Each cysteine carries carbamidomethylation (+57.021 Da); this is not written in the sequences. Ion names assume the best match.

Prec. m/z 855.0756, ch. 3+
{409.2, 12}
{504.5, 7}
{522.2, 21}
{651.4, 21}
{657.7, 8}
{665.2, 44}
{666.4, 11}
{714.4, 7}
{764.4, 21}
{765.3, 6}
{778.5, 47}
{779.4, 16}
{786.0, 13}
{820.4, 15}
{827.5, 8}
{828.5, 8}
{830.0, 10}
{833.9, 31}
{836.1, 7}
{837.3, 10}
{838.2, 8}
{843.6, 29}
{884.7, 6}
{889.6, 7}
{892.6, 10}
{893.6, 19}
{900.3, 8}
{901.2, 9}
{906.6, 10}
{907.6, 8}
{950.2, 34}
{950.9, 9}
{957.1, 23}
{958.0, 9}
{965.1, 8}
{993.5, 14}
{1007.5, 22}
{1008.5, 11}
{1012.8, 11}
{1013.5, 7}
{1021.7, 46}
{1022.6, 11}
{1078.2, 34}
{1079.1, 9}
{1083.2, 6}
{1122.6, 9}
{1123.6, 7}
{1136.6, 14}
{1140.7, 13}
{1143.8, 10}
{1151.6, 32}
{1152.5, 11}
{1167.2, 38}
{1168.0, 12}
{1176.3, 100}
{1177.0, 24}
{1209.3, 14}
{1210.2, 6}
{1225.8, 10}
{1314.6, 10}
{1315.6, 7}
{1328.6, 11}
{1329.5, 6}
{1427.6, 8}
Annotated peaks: y3+ +M(ox)DK (409.2) | y4+ +L (522.2) | y5+ +E (651.4) | y6+ +L (764.4) | y7+ +Q (892.6) | y8+ +T (993.5) | y9+ +E(me) (1136.6) | y14++ (889.6) | y17++ +EEE (1083.2) | y18++ +D (1140.7) | y19++ +A (1176.3) | y20++ +V (1225.8) | b11+ (1314.6) | b11++ (657.7) | b12+ +L (1427.6) | b12++ (714.4) | b13++ +E(me) (786.0) | b15++ +TQ (900.3) | b16++ +L (957.1) | b17++ +E (1021.7) | b18++ +L (1078.2) | b20++ +M(ox)D (1209.3) | y19-H2O++ (1167.2) | b14-H2O++ (827.5) | b19++ or b10+ (1151.6) | y6+ 13C (765.3) | b11+ 13C (1315.6)
Candidate: IVADEEEHIDYLE(me)TQLELM(ox)DK
Estimated confidence: 0.50
Close rivals: IVADEEEHIDYLETQLE(me)LM(ox)DK [0.30]; something else [0.20]
Neutral mass: 2562.205 Da

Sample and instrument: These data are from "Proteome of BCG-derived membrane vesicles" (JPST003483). The sample comes from Mycobacterium tuberculosis variant bovis BCG. Recorded for this sample: strain: BCG; material: membrane vesicles; extract: SDS-PAGE in-gel tryptic digest. Digestion protease: trypsin. Spectrometer: LTQ Orbitrap Velos Pro. Expect fragment mass errors of up to 0.5 m/z.